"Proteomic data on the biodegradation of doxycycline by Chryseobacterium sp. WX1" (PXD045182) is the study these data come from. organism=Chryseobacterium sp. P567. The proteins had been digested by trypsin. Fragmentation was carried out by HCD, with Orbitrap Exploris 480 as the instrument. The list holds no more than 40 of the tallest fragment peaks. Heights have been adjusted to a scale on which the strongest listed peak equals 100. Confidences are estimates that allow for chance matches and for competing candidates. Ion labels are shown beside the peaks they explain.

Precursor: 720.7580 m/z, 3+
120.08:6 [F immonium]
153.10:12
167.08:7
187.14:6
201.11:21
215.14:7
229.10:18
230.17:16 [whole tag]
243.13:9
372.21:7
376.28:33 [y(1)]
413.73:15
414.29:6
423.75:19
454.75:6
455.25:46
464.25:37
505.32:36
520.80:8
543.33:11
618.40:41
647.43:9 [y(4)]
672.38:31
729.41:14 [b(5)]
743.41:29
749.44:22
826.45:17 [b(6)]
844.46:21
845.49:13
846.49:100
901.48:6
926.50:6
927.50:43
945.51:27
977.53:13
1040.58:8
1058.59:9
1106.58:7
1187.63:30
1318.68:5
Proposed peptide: [TMT6plex]-TQNGVPVFLNDVGTLK[TMT6plex]
Confidence in the match: 0.45
Competing matches: something else - 0.55